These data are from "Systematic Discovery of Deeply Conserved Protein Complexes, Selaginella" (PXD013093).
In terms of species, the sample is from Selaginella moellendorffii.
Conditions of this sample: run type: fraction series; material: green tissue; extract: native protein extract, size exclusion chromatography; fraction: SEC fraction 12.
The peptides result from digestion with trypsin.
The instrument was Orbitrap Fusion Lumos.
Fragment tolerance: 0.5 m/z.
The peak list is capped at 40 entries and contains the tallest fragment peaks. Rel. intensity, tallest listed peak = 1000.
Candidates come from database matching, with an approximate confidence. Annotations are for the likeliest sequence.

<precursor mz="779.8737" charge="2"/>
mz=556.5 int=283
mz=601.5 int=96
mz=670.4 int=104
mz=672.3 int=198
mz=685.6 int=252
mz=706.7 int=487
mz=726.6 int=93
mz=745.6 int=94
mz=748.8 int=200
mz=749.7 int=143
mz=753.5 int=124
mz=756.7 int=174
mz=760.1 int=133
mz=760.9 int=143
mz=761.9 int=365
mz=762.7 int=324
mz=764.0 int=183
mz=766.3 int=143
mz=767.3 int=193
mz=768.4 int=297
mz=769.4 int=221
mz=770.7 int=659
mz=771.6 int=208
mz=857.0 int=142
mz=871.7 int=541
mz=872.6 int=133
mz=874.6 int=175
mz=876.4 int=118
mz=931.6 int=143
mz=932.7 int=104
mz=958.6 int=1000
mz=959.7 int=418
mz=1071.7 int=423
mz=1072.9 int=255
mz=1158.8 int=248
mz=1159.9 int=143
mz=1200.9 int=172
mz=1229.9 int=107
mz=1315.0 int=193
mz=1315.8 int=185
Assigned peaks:
y6+: 556.5
y7+ +E: 685.6
y9+ +GE: 871.7
y10+ +S: 958.6
y11+ +L: 1071.7
y12+ +E: 1200.9
y14++ +PN: 706.7
b5+: 601.5
b7+ +SG: 745.6
b8+ +E: 874.6
parent-H2O++: 770.7
y9+ 13C: 872.6
y10+ 13C: 959.7
y11+ 13C: 1072.9
Proposed peptide: FPNELSGEEGPTGPK
Posterior probability: 99%
Theoretical neutral mass: 1557.7311 Da
Bond coverage: 8 of 14
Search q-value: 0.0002
Residues whose order the peaks leave open: P2-N3, G10-K15